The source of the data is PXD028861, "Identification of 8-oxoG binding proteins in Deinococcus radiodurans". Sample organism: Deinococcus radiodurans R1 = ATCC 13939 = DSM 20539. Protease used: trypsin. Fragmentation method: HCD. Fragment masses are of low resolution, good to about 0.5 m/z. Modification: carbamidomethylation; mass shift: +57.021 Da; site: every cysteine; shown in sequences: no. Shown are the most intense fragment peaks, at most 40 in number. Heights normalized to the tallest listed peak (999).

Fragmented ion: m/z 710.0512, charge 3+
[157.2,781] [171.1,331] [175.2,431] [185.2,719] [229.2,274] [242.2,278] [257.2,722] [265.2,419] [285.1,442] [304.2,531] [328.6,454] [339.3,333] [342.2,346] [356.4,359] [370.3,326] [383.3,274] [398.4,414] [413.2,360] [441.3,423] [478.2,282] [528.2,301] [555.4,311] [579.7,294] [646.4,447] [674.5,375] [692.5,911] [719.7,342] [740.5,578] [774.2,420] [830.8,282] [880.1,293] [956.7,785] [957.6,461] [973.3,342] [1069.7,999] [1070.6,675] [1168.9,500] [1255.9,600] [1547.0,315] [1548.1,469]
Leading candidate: IAGGAVIGAYSVITDSVIHER [0.99]
Formula: C94H154N26O30
Cleavages seen: 13 of 20
Source protein: Bifunctional protein GlmU (glmU, Q9RW61)
Position in protein: 291-311
Species: Deinococcus radiodurans
Residues whose order the peaks leave open: I1-A2, G4-A5, G8-Y10, T14-D15, S16-I18
Matched peaks:
157.2 → a2 or y1-H2O
175.2 → y1
185.2 → b2
242.2 → b3
304.2 → y2
370.3 → b5
441.3 → y3
740.5 → y6
774.2 → y14²⁺
830.8 → y15²⁺
880.1 → y16²⁺
956.7 → y8
957.6 → y8 isotope
1069.7 → y9
1070.6 → y9 isotope
1168.9 → y10
1255.9 → y11
1547.0 → y14